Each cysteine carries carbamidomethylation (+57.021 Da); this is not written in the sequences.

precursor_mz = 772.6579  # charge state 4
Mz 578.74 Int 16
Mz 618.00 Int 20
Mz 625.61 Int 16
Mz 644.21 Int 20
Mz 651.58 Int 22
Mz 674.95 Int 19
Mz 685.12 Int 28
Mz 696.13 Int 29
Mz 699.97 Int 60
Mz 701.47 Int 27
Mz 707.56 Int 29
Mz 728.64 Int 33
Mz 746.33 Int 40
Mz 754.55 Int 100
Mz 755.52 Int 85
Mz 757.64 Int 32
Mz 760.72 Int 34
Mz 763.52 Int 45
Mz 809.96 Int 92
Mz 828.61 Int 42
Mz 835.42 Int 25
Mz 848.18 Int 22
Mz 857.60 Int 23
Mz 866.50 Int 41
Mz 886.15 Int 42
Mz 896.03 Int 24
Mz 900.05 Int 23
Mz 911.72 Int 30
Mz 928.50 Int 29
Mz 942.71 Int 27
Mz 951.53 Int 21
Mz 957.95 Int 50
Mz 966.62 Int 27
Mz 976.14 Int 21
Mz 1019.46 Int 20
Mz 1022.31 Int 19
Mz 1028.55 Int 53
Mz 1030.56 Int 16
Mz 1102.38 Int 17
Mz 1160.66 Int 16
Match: TATSPEEALANAAEIGYPVVVRPSYVLGGR, 60%
Observed mass: 3086.602 Da
Peak identities:
  651.58 y12++
  699.97 y13++
  809.96 y15++
  866.50 y16++
  966.62 y18++

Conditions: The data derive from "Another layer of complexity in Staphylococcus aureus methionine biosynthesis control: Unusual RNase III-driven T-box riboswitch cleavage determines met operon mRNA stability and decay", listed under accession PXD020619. Derived from Staphylococcus aureus subsp. aureus str. Newman. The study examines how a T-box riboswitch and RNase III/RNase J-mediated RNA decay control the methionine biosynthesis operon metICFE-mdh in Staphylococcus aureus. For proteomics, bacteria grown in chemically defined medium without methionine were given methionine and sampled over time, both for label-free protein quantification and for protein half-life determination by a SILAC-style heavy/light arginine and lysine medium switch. The sample: strain: Newman; material: cells; medium: chemically defined medium without methionine; treatment: methionine addition after methionine deprivation; dose: 10 mM methionine. For digestion, trypsin was used. Expect fragment mass errors of up to 0.5 m/z.